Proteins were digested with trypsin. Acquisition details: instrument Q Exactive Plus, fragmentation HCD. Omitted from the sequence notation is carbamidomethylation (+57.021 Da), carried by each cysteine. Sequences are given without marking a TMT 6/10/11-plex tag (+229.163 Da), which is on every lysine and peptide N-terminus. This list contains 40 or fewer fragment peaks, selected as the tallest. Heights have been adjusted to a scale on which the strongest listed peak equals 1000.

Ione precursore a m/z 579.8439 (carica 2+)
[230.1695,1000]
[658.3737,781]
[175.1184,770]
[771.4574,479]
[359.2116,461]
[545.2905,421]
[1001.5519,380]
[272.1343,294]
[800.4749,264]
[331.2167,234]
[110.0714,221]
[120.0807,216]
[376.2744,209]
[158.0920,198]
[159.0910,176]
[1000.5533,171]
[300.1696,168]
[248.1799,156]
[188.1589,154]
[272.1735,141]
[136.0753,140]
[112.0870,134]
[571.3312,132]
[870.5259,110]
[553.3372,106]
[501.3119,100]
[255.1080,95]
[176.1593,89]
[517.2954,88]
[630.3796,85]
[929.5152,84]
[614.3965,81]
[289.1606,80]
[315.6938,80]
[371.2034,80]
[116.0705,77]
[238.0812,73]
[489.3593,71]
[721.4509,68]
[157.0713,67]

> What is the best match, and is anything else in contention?
EWLIVNR
Confidence: high, 99%

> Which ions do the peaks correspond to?
intact tag: 230.1695
b(3): 658.3737
y(1): 175.1184
b(4): 771.4574
b(1): 359.2116
b(2): 545.2905
y(2)-NH3: 272.1343
y(6): 800.4749
a(1): 331.2167
y(1)-NH3: 158.0920
Imm-W: 159.0910
int. WL: 300.1696
int. WL-CO: 272.1735
Imm-R-NH3: 112.0870
parent-NH3²⁺: 571.3312
b(5): 870.5259
y(4): 501.3119
a(2): 517.2954
a(3): 630.3796
y(5): 614.3965
y(2): 289.1606
y(3)-NH3: 371.2034

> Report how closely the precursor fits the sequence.
The error is -2.4 ppm relative to the theoretical m/z of 579.8453.

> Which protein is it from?
Dedicator of cytokinesis protein 8 (Dock8, Q8C147), residues 128 to 134.